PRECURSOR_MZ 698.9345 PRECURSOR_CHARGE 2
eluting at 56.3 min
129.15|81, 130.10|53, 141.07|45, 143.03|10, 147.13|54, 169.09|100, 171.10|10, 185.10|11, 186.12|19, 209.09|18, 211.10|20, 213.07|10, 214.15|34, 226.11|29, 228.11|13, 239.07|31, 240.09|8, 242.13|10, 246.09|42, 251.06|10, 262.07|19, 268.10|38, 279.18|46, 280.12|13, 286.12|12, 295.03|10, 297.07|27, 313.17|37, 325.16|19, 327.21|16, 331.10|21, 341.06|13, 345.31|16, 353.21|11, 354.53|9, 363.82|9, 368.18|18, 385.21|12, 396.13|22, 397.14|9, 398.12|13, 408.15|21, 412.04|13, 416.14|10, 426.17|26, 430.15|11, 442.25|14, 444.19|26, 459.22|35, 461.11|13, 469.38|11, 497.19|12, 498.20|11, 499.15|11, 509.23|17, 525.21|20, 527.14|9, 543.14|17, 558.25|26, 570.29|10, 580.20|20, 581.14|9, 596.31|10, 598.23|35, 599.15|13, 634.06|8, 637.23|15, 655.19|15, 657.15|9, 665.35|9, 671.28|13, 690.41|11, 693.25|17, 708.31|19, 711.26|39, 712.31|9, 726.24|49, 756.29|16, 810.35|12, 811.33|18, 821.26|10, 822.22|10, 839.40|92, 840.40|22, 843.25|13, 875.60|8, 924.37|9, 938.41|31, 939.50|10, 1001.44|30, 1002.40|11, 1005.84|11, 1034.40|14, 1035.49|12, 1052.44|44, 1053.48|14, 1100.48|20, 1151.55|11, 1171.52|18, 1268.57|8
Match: KPAVGTTALVNVVK (0.99)
Mods: none
Elemental formula: C63H113N17O18
Error: +6.8 ppm
Share of listed intensity explained: 39%
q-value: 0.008
Protein match: Uncharacterized protein ORF123 (ORF123, F1D1E6)
Location: 65-78
Observed mass: 1395.854 Da
Cleavage: one end was not made by the enzyme
Ion assignments: 147.13 -> y1, 209.09 -> b2-17, 226.11 -> b2, 228.11 -> y2-18, 246.09 -> y2, 279.18 -> b3-18, 297.07 -> b3, 345.31 -> y3, 368.18 -> a4, 396.13 -> b4, 459.22 -> y4, 558.25 -> y5, 637.23 -> b7-18, 655.19 -> b7, 671.28 -> y6, 708.31 -> b8-18, 726.24 -> b8, 839.40 -> b9, 840.40 -> b9 isotope, 843.25 -> y8, 938.41 -> b10, 939.50 -> b10 isotope, 1001.44 -> y10, 1002.40 -> y10 isotope, 1034.40 -> b11-18, 1052.44 -> b11, 1053.48 -> b11 isotope, 1100.48 -> y11, 1151.55 -> b12, 1171.52 -> y12, 1268.57 -> y13

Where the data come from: Species in the dataset: Vibrio cholerae O1 biovar El Tor str. N16961 and Vibrio phage ICP1_2006_E. Recorded for this sample: strain: ICP1_2006_Dha_E deltaCRISPR deltacas2-3; material: purified ICP1 virions; genotype: PLE-negative host; treatment: infection with ICP1_2006_Dha_E deltaCRISPR deltacas2-3 at MOI 2.5. The digesting enzyme was trypsin. The instrument in this experiment was Orbitrap Fusion Lumos; ions were fragmented by HCD. MS2 resolution: low (0.5 m/z tolerance).